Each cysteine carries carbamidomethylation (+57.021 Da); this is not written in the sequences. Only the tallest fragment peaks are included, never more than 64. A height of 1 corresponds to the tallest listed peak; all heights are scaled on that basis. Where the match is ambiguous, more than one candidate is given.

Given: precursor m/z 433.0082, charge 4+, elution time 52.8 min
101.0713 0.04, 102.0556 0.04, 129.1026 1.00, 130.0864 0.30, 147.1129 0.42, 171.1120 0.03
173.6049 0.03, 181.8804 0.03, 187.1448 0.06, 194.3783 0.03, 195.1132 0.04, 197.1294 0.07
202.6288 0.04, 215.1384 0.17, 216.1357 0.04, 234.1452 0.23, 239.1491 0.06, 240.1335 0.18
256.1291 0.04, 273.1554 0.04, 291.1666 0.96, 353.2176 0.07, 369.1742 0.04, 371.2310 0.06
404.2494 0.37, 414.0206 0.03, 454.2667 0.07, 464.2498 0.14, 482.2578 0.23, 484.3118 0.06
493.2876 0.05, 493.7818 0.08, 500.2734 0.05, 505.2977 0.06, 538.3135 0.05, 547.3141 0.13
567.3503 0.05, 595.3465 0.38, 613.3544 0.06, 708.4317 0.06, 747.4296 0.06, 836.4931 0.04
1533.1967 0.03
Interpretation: ELKELIQKELTIGSK
Confidence: high, 98%
Mods: none
Chemical formula: C77H137N19O25
Precursor error: +0.2 ppm
Cleavages seen: 9 of 14
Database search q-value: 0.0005
Protein's organism: Homo sapiens
Measured neutral mass: 1728.004 Da
Order not fixed by the main ion series: E1-K3, I6-K8, E9-L10
Peak labels:
147.1129 y1
234.1452 y2
291.1666 y3
404.2494 y4
202.6288 y4++
505.2977 y5
747.4296 y7
371.2310 b3
500.2734 b4
613.3544 b5
129.1026 y1-H2O
130.0864 y1-NH3
216.1357 y2-H2O
273.1554 y3-H2O
493.2876 y9-H2O++
493.7818 y9-NH3++
353.2176 b3-H2O
482.2578 b4-H2O
595.3465 b5-H2O
708.4317 b6-H2O
836.4931 b7-H2O
547.3141 b9-H2O++
102.0556 a1
215.1384 a2
171.1120 IG internal
484.3118 LKEL internal
101.0713 imm(Q)

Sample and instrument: This sample is of Homo sapiens origin. The sample: run type: fraction series; material: kidney cortex biopsy, pooled; fraction: gel slice 24. Proteolysis: trypsin. The mass spectrometer was Q Exactive HF.